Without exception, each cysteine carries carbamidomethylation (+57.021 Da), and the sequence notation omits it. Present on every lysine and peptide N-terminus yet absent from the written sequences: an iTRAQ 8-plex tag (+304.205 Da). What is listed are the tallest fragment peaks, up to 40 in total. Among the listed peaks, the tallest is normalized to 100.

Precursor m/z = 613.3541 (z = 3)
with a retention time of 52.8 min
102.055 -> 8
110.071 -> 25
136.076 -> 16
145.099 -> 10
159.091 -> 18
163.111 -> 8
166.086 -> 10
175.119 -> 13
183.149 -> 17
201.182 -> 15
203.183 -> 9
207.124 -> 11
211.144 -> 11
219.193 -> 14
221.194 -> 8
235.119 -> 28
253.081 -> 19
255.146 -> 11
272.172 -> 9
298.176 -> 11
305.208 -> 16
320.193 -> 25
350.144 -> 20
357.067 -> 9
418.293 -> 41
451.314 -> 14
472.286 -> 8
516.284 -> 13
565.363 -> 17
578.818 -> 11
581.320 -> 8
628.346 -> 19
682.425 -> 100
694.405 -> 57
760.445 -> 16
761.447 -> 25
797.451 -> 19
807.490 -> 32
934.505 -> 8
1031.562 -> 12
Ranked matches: {"LFELPHDPISLPR": 0.99}
Chemical formula: C79[13C]7H136N21[15N]O22 | Calculated monoisotopic mass: 1837.0405 Da | Backbone bonds with an ion: 10 of 12 | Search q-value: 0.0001 | Precursor neutral mass: 1837.040 Da | Termini: one end was not made by the enzyme
Explained peaks:
- 682.425: y6
- 694.405: b3
- 418.293: b1
- 807.490: b4
- 235.119: PH internal
- 110.071: imm. H
- 350.144: PHD internal
- 628.346: y11-H2O²⁺
- 797.451: y7
- 565.363: b2
- 183.149: LP-CO internal
- 175.119: y1
- 516.284: y9²⁺
- 1031.562: y9
- 298.176: PIS internal
- 211.144: LP internal
- 207.124: PH-CO internal
- 578.818: b7²⁺
- 255.146: y2-NH3
- 272.172: y2
- 472.286: y4
- 934.505: y8
- 102.055: imm. E

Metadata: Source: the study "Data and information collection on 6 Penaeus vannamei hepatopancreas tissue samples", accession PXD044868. The sample was taken from Penaeus vannamei. Experimental condition: material: hepatopancreas; treatment: white spot syndrome virus infection; time: 12 h post infection. Protein digestion was performed with trypsin. Spectrometer: Q Exactive HF.